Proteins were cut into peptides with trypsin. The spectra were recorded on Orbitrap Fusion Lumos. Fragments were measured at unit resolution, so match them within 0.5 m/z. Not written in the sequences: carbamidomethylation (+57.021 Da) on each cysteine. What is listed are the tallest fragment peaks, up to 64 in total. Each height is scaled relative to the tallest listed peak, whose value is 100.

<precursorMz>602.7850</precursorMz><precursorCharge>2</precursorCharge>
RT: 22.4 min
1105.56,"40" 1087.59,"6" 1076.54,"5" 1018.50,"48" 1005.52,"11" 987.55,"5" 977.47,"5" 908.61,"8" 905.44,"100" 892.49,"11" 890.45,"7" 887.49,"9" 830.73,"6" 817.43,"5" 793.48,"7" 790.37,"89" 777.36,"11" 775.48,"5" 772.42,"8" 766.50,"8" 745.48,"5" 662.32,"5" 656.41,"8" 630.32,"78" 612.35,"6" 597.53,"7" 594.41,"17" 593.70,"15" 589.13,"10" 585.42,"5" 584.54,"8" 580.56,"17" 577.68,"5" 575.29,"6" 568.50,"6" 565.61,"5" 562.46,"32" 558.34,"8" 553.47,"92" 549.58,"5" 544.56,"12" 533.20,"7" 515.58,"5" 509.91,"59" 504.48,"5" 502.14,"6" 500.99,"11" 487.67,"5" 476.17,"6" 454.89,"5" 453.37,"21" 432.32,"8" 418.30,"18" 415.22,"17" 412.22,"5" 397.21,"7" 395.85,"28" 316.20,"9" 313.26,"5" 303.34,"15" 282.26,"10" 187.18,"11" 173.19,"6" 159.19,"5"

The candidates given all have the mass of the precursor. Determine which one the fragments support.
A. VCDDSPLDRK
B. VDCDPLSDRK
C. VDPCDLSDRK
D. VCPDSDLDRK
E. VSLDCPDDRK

E = VSLDCPDDRK. b and y ions matched to peaks: 6 for A, 5 for B, 4 for C, 4 for D and 15 for E.

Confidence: very strong
Fragment annotation: 159.19 is a2; 187.18 is b2; 282.26 is b3-18; 303.34 is y2; 395.85 is y6^2+; 397.21 is b4-18; 415.22 is b4; 418.30 is y3; 453.37 is y7^2+; 500.99 is y8-18^2+; 509.91 is y8^2+; 533.20 is y4; 553.47 is y9^2+; 575.29 is b5; 593.70 is precursor-18^2+; 612.35 is y5-18; 630.32 is y5; 772.42 is y6-18; 790.37 is y6; 887.49 is y7-18; 905.44 is y7; 1018.50 is y8; 1087.59 is y9-18; 1105.56 is y9